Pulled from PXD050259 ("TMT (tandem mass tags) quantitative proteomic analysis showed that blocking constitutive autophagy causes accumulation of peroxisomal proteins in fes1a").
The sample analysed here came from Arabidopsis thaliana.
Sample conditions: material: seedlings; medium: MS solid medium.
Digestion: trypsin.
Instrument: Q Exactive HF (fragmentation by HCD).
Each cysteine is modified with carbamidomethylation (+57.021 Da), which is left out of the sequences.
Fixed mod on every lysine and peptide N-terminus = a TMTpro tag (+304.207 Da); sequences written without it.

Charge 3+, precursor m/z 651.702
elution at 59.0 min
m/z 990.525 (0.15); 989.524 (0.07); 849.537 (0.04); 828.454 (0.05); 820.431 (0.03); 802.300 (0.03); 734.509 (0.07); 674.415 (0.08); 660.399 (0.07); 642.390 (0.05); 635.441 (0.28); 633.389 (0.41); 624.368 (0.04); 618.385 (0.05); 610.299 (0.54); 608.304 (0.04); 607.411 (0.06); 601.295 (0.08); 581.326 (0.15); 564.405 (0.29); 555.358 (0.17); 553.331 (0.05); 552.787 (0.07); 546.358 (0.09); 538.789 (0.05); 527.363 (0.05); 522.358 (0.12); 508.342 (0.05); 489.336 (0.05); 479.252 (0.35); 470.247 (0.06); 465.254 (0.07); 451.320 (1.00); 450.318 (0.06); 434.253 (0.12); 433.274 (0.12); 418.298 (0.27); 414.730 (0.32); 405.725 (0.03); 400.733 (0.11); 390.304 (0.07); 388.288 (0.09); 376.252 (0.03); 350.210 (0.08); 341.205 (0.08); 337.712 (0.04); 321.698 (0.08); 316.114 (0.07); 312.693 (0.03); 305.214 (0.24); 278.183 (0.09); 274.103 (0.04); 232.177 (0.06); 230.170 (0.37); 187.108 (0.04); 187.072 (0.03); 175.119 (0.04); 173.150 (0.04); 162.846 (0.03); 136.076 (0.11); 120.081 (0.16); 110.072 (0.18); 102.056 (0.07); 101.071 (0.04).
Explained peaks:
  102.056 imm. E
  110.072 imm. H
  120.081 imm. F
  187.072 int. GE
  274.103 int. SGE
  278.183 b2^2
  305.214 intact tag
  312.693 b3-18^2
  316.114 int. GEE
  321.698 b3^2
  341.205 b4-18^2
  350.210 b4^2
  390.304 a1
  405.725 b5-18^2
  414.730 b5^2
  418.298 b1
  451.320 y1
  470.247 b6-18^2
  479.252 b6^2
  527.363 a2
  552.787 b7^2
  555.358 b2
  564.405 y2
  601.295 b8-18^2
  610.299 b8^2
  635.441 y3
  642.390 b3
  734.509 y4
  828.454 b5
  849.537 y5
Ranking:
- IHSGEEFDVALK (99%)
Modifications: only the fixed ones
Molecular formula: C76[13C]14H143N17[15N]4O26
Calculated monoisotopic mass: 1952.0864 Da
Matched intensity: 62%
Bond coverage: 11 of 11
Observed mass: 1952.084 Da
Residues whose order the peaks leave open: none